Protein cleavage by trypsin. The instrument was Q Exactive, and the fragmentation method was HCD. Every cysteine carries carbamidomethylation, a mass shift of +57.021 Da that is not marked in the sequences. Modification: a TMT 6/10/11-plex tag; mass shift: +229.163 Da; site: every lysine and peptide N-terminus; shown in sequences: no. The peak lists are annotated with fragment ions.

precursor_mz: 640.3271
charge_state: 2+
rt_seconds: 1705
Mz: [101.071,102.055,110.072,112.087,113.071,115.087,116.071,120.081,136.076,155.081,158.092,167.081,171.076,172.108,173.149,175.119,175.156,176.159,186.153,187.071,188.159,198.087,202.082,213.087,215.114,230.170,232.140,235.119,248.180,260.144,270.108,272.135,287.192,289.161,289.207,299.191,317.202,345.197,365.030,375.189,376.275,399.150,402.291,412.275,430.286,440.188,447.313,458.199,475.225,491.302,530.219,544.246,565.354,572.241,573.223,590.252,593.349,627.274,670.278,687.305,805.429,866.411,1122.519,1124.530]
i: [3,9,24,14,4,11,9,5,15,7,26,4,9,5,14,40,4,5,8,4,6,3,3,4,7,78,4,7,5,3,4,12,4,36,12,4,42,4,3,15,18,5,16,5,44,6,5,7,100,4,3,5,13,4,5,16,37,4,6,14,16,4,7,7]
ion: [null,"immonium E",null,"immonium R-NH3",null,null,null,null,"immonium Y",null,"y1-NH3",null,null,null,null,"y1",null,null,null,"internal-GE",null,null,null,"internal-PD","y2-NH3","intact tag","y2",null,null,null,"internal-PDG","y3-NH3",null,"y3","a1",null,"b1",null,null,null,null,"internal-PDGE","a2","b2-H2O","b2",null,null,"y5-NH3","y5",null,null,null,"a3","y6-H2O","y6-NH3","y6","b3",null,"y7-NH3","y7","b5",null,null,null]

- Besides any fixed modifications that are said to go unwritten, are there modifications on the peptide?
  No modification to report.

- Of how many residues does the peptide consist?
  Residue count: 10.

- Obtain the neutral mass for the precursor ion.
  The calculation (m/z − 1.00728) × 2 returns 1278.640 Da.

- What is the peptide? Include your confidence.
  SLYPDGEGGR
Reliability: 99%

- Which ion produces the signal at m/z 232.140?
  m/z 232.140 is identified as y2, representing the last 2 residues (GR), charge 1+.

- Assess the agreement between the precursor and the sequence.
  The mass error is -0.8 ppm, as the calculated m/z is 640.3276.